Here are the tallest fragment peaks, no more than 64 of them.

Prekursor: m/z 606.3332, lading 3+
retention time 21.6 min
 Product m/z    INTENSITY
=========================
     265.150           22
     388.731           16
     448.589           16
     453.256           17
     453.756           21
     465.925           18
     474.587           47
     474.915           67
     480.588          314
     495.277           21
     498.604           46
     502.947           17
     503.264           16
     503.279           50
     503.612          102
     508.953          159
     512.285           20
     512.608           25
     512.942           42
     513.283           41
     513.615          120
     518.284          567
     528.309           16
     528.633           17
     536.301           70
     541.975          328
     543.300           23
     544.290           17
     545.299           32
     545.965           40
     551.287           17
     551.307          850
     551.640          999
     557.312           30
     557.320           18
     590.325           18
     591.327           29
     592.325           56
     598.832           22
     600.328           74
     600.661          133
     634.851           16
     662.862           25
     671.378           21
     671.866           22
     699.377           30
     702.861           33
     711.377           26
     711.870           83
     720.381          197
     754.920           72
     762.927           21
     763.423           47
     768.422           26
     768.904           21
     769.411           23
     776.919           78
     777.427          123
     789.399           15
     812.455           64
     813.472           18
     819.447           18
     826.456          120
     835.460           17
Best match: (ac)-ARPRPREYKAGDLVF (99%)
Modifications: acetylation on the N-terminus
Calculated mass: 1815.9744 Da
Mass error: +1.9 ppm
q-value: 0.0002
Source protein: Hepatoma-derived growth factor-related protein 3 (Hdgfl3, Q9JMG7)
Residues: 2-16
Species: Mus musculus
Observed mass: 1815.978 Da
Order taken from the database: A1-R6, Y8-K9, A10-G11
Peak annotations: 265.150 y2, 388.731 b6^2, 453.256 b7^2, 590.325 b9-NH3^2, 598.832 b9^2, 600.328 parent-H2O^3, 600.661 parent-NH3^3, 662.862 b11^2, 711.377 b12-H2O^2, 711.870 b12-NH3^2, 720.381 b12^2, 768.422 b13-NH3^2, 776.919 b13^2, 777.427 b13^2 13C, 826.456 b14^2

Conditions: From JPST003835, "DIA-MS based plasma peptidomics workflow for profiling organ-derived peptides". Source species: Mus musculus. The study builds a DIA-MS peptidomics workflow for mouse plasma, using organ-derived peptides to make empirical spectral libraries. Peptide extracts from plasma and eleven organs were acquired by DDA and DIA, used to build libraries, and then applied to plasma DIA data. Digestion: none; peptides measured without protease treatment. Acquired on timsTOF HT.